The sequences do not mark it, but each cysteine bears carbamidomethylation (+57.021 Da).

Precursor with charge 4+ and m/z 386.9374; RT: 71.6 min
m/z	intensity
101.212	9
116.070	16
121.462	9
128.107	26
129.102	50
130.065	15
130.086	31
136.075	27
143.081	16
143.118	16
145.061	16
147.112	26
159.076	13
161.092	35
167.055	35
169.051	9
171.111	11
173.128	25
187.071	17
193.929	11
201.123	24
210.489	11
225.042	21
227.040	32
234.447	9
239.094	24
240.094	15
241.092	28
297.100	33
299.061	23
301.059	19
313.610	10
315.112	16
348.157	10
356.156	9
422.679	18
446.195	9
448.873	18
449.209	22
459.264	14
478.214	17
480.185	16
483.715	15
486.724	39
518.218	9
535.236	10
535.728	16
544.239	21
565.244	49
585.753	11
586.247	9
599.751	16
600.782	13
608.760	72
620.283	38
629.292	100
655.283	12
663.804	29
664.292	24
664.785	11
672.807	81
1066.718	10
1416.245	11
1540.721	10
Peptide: VTSGLDNLVNPSYK + a calcium ion in place of two protons (+37.947 Da) (site open) [0.40]
Measured neutral mass: 1543.720 Da
Explained peaks: 147.112 [y1], 544.239 [y9²⁺], 600.782 [y10²⁺], 629.292 [y11²⁺], 672.807 [y12²⁺], 201.123 [b2], 129.102 [y1-H2O], 130.086 [y1-NH3], 535.236 [y9-H2O²⁺], 535.728 [y9-NH3²⁺], 620.283 [y11-H2O²⁺], 663.804 [y12-H2O²⁺], 664.292 [y12-NH3²⁺], 173.128 [a2], 348.157 [int(PSY)], 136.075 [imm. Y]

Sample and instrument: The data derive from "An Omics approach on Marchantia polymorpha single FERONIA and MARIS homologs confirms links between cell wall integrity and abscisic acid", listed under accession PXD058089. The sample was obtained from Marchantia polymorpha. Recorded for this sample: run type: fraction series; material: thallus with rhizoids; pooled conditions: Tak-1, Tak-2, Mpfer-1, Mpmri-1; extract: strong cation exchange fractionation; fraction: SCX fraction 5. The peptides come from proteins digested with trypsin. Mass spectrometer: Q Exactive Plus. Fragmentation method: HCD.